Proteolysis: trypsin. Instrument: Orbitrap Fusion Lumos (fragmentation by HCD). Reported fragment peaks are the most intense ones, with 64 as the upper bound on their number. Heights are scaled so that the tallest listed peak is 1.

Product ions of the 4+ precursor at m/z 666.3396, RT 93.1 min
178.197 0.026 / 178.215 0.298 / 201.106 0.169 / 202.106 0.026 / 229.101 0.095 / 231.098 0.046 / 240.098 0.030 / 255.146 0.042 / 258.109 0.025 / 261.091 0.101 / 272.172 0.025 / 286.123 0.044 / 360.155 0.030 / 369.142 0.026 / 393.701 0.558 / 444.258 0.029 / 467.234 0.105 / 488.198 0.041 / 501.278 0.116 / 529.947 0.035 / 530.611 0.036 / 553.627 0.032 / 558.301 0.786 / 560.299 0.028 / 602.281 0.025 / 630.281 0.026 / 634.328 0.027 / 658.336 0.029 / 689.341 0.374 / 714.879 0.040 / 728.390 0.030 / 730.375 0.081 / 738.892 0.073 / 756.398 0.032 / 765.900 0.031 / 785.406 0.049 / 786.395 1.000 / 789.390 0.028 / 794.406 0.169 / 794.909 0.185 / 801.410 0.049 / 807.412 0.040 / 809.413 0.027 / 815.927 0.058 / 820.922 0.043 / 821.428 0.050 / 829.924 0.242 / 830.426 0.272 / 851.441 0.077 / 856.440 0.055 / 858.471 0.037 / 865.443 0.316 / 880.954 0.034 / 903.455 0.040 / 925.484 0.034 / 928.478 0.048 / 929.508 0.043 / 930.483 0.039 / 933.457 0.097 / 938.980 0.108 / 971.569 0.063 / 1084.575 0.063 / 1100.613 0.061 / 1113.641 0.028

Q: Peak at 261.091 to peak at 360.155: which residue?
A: The step is 99.064; valine (V) has residue mass 99.068 and matches it.

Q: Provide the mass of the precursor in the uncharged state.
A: By the relation M = (m/z − 1.00728) × 4, M is 2661.329 Da.

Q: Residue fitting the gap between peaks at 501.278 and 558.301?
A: The peaks are 57.023 apart, matching glycine (G) with residue mass 57.021.

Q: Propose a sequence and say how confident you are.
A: MEVTRKLLETEEQAAFPMGGATPR
Confidence: secure
Other candidates: nothing close

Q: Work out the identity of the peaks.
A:
201.106 → internal PM-CO
229.101 → internal PM
231.098 → internal ET
240.098 → internal EQ-H2O
255.146 → y2-NH3
258.109 → internal EQ
261.091 → b2
272.172 → y2
286.123 → internal PMG
360.155 → b3
393.701 → y8^2
444.258 → y4
467.234 → y9^2
488.198 → internal TEEQ
501.278 → y5
529.947 → b13^3
553.627 → b14^3
558.301 → y6
689.341 → y7
730.375 → b12^2
785.406 → b13-H2O^2
786.395 → y8
794.406 → b13^2
794.909 → b13^2 M+1
801.410 → y22^3
820.922 → b14-H2O^2
821.428 → b14-H2O^2 M+1
829.924 → b14^2
830.426 → b14^2 M+1
856.440 → b15-H2O^2
865.443 → b15^2
933.457 → y9
938.980 → b16^2
971.569 → b8
1100.613 → b9

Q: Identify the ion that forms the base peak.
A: m/z 786.395 is y8: the last 8 residues (PMGGATPR), charge 1+.

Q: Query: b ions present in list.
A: b2, b3, b8, b9, b12, b13, b14, b15 and b16.

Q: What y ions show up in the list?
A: y2, y4, y5, y6, y7, y8, y9 and y22.